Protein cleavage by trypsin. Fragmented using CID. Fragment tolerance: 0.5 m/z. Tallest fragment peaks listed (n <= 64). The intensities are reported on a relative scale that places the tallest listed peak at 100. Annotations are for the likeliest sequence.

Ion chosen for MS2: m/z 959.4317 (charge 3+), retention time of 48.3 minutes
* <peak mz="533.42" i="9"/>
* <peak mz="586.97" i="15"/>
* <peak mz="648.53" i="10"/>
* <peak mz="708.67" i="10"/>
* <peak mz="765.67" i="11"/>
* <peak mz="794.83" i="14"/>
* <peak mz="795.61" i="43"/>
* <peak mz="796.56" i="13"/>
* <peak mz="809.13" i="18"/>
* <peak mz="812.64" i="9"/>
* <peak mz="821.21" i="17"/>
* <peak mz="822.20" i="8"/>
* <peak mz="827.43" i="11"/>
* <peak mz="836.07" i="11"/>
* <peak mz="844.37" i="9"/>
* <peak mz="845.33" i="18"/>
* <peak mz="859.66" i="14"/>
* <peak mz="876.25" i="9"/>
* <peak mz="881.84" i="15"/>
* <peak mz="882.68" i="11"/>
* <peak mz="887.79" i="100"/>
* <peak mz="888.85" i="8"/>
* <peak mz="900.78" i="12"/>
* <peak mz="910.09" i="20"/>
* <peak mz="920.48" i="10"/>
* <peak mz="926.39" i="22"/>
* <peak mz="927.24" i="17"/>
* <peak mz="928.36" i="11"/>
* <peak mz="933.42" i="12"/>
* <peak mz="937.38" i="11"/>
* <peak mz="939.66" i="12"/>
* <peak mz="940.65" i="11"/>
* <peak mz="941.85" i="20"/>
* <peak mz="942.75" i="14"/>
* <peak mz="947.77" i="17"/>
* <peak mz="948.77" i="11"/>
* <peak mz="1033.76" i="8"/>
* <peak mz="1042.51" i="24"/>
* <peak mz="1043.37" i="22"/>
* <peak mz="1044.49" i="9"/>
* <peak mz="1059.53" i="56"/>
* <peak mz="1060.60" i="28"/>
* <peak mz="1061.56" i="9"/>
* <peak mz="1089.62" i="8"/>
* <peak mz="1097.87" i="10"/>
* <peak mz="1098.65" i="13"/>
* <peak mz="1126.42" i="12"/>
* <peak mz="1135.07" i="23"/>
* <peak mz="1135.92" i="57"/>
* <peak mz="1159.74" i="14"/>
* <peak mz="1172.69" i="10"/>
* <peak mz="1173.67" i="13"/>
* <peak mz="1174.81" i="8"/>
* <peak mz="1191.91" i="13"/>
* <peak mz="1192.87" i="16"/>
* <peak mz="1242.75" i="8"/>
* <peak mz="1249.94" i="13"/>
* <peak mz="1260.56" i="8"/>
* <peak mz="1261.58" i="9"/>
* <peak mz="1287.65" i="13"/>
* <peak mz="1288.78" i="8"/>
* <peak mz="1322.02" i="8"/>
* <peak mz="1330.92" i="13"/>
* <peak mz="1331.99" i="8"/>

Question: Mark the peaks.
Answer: 533.42: y4; 648.53: y5; 1059.53: y8; 1287.65: y10; 708.67: y11(2+); 765.67: y12(2+); 809.13: y13(2+); 859.66: y14(2+); 1191.91: y20(2+); 1330.92: y22(2+); 887.79: y22(3+); 1159.74: b10; 1260.56: b11; 1322.02: y22-H2O(2+); 1242.75: b11-H2O; 795.61: y6 or b14(2+); 1172.69: y9 or b20(2+); 1060.60: y8 iso1; 1288.78: y10 iso1

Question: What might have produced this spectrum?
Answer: TDYDLGQHQTTSNQDLTYFDEEKK
Est. probability: 0.99

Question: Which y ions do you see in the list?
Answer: y4, y5, y8, y10, y11, y12, y13, y14, y20 and y22.

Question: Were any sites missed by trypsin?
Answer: 1; cleavage was missed after K23.